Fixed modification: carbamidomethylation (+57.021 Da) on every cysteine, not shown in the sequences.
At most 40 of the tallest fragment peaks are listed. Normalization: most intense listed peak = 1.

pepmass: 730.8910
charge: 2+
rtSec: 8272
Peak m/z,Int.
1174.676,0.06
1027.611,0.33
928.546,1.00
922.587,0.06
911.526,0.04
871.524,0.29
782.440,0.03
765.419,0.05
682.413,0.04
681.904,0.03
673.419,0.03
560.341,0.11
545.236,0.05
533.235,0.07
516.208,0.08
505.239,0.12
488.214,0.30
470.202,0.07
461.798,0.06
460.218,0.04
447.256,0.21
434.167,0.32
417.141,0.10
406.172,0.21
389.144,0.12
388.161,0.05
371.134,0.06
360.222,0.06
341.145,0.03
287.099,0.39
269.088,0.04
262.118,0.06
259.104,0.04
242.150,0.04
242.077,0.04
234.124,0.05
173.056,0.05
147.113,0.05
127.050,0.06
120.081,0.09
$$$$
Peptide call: N[+0.9840]GNFVGPTIISNVK
Probability: 95%
Also possible: n/a
Modifications: deamidation on N1; Elemental formula: C65H105N17O21; Monoisotopic mass: 1459.7671 Da; Mass error: +0.2 ppm; Explained intensity: 77%; Protein match: Methylmalonate-semialdehyde/malonate-semialdehyde dehydrogenase [acylating], mitochondrial (ALDH6A1, Q02252); Organism: Homo sapiens; Neutral mass: 1459.767 Da; Residues the ladder does not order: N1-G2, P7-T8, N12-V13
Ions assigned:
immonium F	120.081
y(1)	147.113
b(2)	173.056
NF-CO internal	234.124
a(3)	259.104
NF internal	262.118
b(3)-H2O	269.088
b(3)	287.099
y(3)	360.222
a(4)	406.172
b(4)-NH3	417.141
b(4)	434.167
y(4)	447.256
a(5)	505.239
b(5)-NH3	516.208
b(5)	533.235
y(5)	560.341
y(6)	673.419
y(8)	871.524
y(9)-NH3	911.526
y(9)	928.546
y(10)	1027.611
y(11)	1174.676

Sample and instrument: Origin (species): Homo sapiens. The fragments were produced by HCD.